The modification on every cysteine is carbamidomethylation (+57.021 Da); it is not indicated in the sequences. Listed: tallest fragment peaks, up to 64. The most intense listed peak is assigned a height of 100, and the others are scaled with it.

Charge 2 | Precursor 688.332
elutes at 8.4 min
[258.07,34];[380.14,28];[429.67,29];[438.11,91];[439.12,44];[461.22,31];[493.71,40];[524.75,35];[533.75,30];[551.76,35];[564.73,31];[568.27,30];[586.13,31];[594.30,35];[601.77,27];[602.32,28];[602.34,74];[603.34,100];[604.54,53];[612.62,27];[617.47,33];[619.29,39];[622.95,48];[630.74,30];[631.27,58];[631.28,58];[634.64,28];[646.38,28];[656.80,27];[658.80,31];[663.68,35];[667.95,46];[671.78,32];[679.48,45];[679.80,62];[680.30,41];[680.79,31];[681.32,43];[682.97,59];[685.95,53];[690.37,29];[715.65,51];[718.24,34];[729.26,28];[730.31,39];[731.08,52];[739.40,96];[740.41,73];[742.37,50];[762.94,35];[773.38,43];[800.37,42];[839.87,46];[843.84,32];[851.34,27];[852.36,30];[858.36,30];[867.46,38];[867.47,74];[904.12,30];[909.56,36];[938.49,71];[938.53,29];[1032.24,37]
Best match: NCYAQHSQVLR 99%
Intensity explained: 21% | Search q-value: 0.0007 | Source protein: Small ribosomal subunit protein eS1 (A0A7L5NWN2) | Order not fixed by the main ion series: C2-Y3, S7-L10
Annotated peaks: 602.34 [y5]; 739.40 [y6]; 867.47 [y7]; 938.49 [y8]; 631.27 [y10^2]; 438.11 [b3]; 601.77 [b10^2]; 258.07 [b2-NH3]; 679.48 [prec-H2O^2]

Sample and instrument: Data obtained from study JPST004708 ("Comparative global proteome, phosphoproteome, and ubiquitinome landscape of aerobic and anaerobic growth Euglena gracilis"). The sample derives from Euglena gracilis. The peptides result from digestion with trypsin. The fragment scans are low resolution (about ±0.5 m/z).